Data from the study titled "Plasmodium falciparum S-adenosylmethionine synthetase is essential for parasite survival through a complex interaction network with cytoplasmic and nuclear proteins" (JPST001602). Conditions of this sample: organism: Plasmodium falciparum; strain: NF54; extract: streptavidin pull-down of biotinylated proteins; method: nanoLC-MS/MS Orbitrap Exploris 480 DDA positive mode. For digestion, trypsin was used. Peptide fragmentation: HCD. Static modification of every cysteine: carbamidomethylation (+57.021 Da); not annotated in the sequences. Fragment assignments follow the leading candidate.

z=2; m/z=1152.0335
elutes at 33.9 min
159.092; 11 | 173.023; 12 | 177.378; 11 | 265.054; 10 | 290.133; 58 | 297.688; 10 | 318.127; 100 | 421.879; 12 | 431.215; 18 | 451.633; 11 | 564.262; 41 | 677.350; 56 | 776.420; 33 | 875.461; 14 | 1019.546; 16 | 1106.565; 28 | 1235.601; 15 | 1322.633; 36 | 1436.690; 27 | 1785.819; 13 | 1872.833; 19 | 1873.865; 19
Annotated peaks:
564.262	y5
677.350	y6
776.420	y7
1019.546	y10
1106.565	y11
1235.601	y12
1322.633	y13
1436.690	y14
1785.819	y17
1872.833	y18
318.127	b2
431.215	b3
290.133	a2
159.092	Imm-W
Candidates, best first:
1) MWISDSFNSESGSVVLNDTSK	0.99
PTMs: none | Elemental formula: C98H151N25O37S | Calculated monoisotopic mass: 2302.0423 Da | Mass error: +4.4 ppm | Cleavages seen: 11 of 20